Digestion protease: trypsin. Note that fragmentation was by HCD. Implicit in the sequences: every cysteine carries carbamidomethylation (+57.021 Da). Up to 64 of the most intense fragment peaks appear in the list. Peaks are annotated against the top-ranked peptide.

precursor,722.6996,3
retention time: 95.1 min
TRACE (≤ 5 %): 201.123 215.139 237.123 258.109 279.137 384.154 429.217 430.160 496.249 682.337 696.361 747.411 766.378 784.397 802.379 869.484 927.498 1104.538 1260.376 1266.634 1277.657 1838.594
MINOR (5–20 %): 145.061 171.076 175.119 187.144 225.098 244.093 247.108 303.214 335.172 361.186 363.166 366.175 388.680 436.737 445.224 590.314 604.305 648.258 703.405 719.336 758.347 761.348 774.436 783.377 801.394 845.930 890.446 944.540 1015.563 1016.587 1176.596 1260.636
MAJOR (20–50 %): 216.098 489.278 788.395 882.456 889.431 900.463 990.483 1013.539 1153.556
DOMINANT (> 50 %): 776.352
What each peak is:
145.061 b2
187.144 TL-CO internal
201.123 IS internal
215.139 TL internal
216.098 b3
225.098 SH internal
303.214 y2
335.172 a4
363.166 b4
388.680 y7^2
445.224 y8^2
489.278 y4
604.305 y5
682.337 b7-H2O
719.336 y6
758.347 y7-H2O
776.352 y7
783.377 b8-H2O
801.394 b8
845.930 y15^2
882.456 b9-H2O
889.431 y8
900.463 b9
990.483 y9
1013.539 b10
1153.556 y10
1176.596 b11
1266.634 y11
1277.657 b12
Putative IDs:
#1 SGAFISHTVLYTLGDDADRK | 0.99
Elemental formula: C95H148N26O32
Theoretical neutral mass: 2165.0753 Da
Error: +0.8 ppm
Matched intensity: 64%
Bonds covered: 14 of 19
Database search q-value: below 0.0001
Measured neutral mass: 2165.077 Da